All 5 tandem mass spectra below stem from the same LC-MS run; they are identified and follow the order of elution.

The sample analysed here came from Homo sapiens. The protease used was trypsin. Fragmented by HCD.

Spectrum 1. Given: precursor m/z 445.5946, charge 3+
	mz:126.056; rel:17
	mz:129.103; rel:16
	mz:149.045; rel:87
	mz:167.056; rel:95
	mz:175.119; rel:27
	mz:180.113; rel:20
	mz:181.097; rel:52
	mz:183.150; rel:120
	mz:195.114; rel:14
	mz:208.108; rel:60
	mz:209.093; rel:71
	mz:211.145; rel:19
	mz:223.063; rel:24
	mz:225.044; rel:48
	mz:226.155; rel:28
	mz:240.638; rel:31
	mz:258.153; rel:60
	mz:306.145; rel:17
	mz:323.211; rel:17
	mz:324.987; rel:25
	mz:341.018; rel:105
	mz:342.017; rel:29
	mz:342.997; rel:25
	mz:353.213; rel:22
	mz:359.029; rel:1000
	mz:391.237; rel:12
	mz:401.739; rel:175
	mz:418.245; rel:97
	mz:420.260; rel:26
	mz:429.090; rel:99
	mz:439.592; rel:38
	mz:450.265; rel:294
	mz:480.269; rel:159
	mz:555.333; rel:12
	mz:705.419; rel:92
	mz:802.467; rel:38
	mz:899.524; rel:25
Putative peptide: QPPIPPPKPAHR
Match confidence: 99%
Could also be: none found
Mods: none
Precursor error: +0.1 ppm
Intensity explained: 39%
Protein's organism: Homo sapiens
Annotated peaks: 175.119 y1, 480.269 y4, 240.638 y4(2+), 705.419 y6, 353.213 y6(2+), 802.467 y7, 401.739 y7(2+), 899.524 y8, 450.265 y8(2+), 555.333 y10(2+), 208.108 b2-H2O, 209.093 b2-NH3, 306.145 b3-NH3, 418.245 b4-H2O, 439.592 parent-H2O(3+), 323.211 internal-PPK, 420.260 internal-PPPK

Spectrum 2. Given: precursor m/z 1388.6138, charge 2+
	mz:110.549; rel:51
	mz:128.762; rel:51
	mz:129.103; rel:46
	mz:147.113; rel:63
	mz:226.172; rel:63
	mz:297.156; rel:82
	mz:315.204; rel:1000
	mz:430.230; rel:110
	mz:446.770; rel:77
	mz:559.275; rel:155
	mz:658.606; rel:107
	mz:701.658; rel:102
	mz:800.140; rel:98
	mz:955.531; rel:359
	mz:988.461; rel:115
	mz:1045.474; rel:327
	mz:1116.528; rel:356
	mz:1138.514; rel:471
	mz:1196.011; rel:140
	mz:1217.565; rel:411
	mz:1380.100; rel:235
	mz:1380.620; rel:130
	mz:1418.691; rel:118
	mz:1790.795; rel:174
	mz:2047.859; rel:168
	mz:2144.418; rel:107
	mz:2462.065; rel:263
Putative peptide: GGTVADLDEQDEETVTAGGKEDEDPAK
Match confidence: 90%
Could also be: none found
Mods: none
Precursor error: -2.7 ppm
Intensity explained: 73%
Protein's organism: Homo sapiens
Annotated peaks: 147.113 y1, 315.204 y3, 430.230 y4, 559.275 y5, 988.461 y9, 1045.474 y10, 1116.528 y11, 1217.565 y12, 1790.795 y17, 1138.514 y21(2+), 1196.011 y22(2+), 2462.065 b24, 129.103 y1-H2O, 297.156 b4-H2O, 1380.100 parent-NH3(2+)

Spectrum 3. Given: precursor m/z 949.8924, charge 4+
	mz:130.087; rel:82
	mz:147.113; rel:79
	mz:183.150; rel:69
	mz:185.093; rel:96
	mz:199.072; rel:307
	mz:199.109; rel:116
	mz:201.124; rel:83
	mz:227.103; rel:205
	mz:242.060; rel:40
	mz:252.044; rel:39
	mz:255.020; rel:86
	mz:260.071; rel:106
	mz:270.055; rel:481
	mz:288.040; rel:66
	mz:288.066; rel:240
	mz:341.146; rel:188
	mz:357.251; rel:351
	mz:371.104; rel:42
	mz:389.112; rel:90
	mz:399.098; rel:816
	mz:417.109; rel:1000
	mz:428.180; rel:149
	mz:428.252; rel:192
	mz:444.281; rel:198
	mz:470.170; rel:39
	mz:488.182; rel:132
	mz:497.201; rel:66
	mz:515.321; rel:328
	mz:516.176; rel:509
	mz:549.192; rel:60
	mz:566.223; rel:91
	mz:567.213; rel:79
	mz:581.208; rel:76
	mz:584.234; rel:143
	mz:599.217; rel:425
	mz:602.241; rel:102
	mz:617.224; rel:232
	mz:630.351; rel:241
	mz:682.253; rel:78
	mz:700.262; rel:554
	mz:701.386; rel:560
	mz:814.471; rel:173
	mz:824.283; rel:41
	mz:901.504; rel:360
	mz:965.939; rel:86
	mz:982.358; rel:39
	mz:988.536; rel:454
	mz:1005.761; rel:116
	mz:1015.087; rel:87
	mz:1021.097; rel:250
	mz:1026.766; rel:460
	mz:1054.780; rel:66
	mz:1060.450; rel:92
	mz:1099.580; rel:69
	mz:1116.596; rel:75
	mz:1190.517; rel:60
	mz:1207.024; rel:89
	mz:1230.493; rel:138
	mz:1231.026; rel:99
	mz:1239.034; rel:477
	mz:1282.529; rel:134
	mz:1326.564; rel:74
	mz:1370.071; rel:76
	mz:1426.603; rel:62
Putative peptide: C[Carbamidomethyl]GSEVTTPENSSSPGMMDMHDDNSNQSSIADASPIK
Match confidence: 90%
Could also be: none found
Mods: carbamidomethylation on C1
Precursor error: -5.2 ppm
Intensity explained: 28%
Protein's organism: Homo sapiens
Annotated peaks: 147.113 y1, 357.251 y3, 444.281 y4, 515.321 y5, 630.351 y6, 701.386 y7, 814.471 y8, 901.504 y9, 988.536 y10, 1116.596 y11, 1231.026 y23(2+), 130.087 y1-NH3, 341.146 internal-PEN, 428.180 internal-PENS, 602.241 internal-PENSSS

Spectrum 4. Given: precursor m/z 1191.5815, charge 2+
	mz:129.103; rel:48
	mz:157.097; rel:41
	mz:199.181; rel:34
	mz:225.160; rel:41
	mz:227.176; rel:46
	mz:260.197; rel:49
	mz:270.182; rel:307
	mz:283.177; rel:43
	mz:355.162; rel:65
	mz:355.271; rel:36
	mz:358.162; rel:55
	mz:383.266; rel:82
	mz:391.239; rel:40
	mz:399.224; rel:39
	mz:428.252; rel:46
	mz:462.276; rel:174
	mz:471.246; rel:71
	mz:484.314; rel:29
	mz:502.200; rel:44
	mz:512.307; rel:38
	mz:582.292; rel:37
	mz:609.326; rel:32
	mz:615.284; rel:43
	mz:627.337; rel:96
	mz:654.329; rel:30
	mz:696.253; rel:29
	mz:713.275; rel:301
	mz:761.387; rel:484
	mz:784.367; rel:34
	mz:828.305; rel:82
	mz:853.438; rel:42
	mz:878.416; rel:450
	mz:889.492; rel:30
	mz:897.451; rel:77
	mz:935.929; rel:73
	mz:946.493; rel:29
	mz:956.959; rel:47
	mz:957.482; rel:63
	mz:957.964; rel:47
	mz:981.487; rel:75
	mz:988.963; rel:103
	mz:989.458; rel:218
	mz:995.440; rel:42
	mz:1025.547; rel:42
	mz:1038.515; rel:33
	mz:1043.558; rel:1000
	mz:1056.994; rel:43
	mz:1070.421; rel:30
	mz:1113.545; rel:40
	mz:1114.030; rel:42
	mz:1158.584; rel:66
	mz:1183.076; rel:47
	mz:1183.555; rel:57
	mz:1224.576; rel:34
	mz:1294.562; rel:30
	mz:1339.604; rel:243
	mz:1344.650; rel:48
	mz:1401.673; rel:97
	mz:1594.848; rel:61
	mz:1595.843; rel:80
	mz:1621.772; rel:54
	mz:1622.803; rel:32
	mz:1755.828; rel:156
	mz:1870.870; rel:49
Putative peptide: GVLLEDPEQGGEDPGKPSDAMLK
Match confidence: 99%
Could also be: none found
Mods: none
Precursor error: +2.7 ppm
Intensity explained: 73%
Protein's organism: Homo sapiens
Annotated peaks: 260.197 y2, 391.239 y3, 462.276 y4, 761.387 y7, 1043.558 y10, 1158.584 y11, 1344.650 y13, 1401.673 y14, 1755.828 y17, 878.416 y17(2+), 935.929 y18(2+), 1056.994 y20(2+), 1113.545 y21(2+), 157.097 b2, 270.182 b3, 383.266 b4, 512.307 b5, 627.337 b6, 853.438 b8, 981.487 b9, 1038.515 b10, 1224.576 b12, 1339.604 b13, 1621.772 b16, 1025.547 y10-H2O, 609.326 b6-H2O, 129.103 a2, 355.271 a4, 484.314 a5, 1183.076 parent-NH3(2+), 199.181 internal-LL-CO, 227.176 internal-LL, 283.177 internal-PGK, 355.162 internal-PEQ, 358.162 internal-LED, 471.246 internal-LLED, 502.200 internal-PSDAM, 582.292 internal-PGKPSD, 615.284 internal-PSDAML

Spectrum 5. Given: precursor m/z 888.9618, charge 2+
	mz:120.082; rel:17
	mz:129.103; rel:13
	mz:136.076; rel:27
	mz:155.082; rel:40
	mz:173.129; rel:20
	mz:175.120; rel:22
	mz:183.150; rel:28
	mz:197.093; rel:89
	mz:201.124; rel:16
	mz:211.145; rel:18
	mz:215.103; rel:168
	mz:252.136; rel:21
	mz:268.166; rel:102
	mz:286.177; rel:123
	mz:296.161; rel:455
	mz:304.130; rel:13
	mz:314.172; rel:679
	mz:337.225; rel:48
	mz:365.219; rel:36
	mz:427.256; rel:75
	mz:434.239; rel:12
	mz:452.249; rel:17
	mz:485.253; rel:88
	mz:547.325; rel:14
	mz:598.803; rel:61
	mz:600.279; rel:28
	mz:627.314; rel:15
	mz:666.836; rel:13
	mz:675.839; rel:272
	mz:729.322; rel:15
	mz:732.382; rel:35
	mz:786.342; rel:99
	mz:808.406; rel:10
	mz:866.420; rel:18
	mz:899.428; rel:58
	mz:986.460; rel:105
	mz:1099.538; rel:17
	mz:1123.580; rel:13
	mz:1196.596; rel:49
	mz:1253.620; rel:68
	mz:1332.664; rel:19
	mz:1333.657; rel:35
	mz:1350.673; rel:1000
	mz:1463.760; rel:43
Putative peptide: [Acetyl]-ATVIPGPLSLGEDFYR
Match confidence: 99%
Could also be: none found
Mods: acetylation on the N-terminus
Precursor error: -0.2 ppm
Intensity explained: 97%
Protein's organism: Homo sapiens
Annotated peaks: 175.120 y1, 485.253 y3, 600.279 y4, 729.322 y5, 786.342 y6, 899.428 y7, 986.460 y8, 1099.538 y9, 1196.596 y10, 598.803 y10(2+), 1253.620 y11, 627.314 y11(2+), 1350.673 y12, 675.839 y12(2+), 1463.760 y13, 732.382 y13(2+), 215.103 b2, 314.172 b3, 427.256 b4, 1332.664 y12-H2O, 1333.657 y12-NH3, 666.836 y12-H2O(2+), 197.093 b2-H2O, 296.161 b3-H2O, 286.177 a3, 155.082 internal-PG, 173.129 internal-TV-CO, 183.150 internal-IP-CO, 201.124 internal-TV, 211.145 internal-IP, 252.136 internal-PGP, 268.166 internal-IPG, 365.219 internal-IPGP, 452.249 internal-PGPLS, 120.082 imm(F), 136.076 imm(Y)